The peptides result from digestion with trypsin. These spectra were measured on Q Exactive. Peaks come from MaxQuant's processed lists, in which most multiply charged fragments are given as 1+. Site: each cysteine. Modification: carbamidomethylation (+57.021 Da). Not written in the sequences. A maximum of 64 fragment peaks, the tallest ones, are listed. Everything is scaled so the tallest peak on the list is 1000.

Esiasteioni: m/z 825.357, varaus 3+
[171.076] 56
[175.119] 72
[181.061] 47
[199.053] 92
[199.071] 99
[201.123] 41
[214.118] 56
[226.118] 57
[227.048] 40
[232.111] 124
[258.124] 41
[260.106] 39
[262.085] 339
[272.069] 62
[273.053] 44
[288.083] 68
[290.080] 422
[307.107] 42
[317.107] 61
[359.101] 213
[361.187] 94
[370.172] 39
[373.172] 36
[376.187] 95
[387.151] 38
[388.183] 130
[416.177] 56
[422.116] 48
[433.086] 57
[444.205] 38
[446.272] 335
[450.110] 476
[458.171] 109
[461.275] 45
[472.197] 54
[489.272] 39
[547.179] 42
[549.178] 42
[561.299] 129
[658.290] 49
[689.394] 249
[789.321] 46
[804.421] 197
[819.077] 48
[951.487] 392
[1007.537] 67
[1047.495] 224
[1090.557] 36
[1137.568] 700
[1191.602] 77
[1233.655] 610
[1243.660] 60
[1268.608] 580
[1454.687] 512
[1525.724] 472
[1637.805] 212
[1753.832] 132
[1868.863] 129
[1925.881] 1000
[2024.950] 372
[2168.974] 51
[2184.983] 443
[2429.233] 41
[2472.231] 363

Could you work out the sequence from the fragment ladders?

The precursor appears at m/z 825.357 with charge 3+; its neutral mass is 2473.049 Da.

y series, read from the C-terminus, starting from water plus a proton (19.018):
y1 175.119: +156.101 = R
y(n) 446.272: +271.153 = an unassigned stretch
y(n) 561.299: +115.027 = D
y(n) 689.394: +128.095 = K
y(n) 804.421: +115.027 = D
y(n) 951.487: +147.066 = F
y(n) 1137.568: +186.081 = W
y(n) 1268.608: +131.040 = M
y(n) 1454.687: +186.079 = W
y(n) 1525.724: +71.037 = A
y(n) 1753.832: +228.108 = possibly D + L/I, or E + V, or M + P
y(n) 1868.863: +115.031 = D
y(n) 1925.881: +57.018 = G
y(n) 2024.950: +99.069 = V
y(n) 2184.983: +160.033 = C(+57.02)
End of the y ladder to MH+: 289.07 = possibly C(+57.02) + E

b series from the N-terminal end, starting value H+ (1.007):
b2 290.080: +289.073 = possibly C(+57.02) + E
b3 450.110: +160.030 = C(+57.02)
b4 549.178: +99.068 = V

These singly charged ions give only part of the sequence: <289.073>CVGD<228.108>AWMWFDKD<271.153>R.

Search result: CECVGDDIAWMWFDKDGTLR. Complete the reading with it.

C(+57.02)E weighs 289.073, for the gap of 289.073.
DI weighs 228.111, for the gap of 228.108.
GTL weighs 271.153, for the gap of 271.153.
Total: 2473.050 Da calculated, 2473.049 Da from the precursor.

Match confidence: 99%
Fragment ions:
m/z 175.119: y1
m/z 232.111: internal CV-28
m/z 258.124: internal AW
m/z 260.106: internal CV
m/z 262.085: a2
m/z 272.069: b2-18
m/z 288.083: internal GDD
m/z 290.080: b2
m/z 387.151: internal VGDD
m/z 416.177: internal DKDG
m/z 422.116: a3
m/z 446.272: y4
m/z 450.110: b3
m/z 549.178: b4
m/z 561.299: y5
m/z 689.394: y6
m/z 804.421: y7
m/z 951.487: y8
m/z 1137.568: y9
m/z 1268.608: y10
m/z 1454.687: y11
m/z 1525.724: y12
m/z 1753.832: y14
m/z 1868.863: y15
m/z 1925.881: y16
m/z 2024.950: y17
m/z 2184.983: y18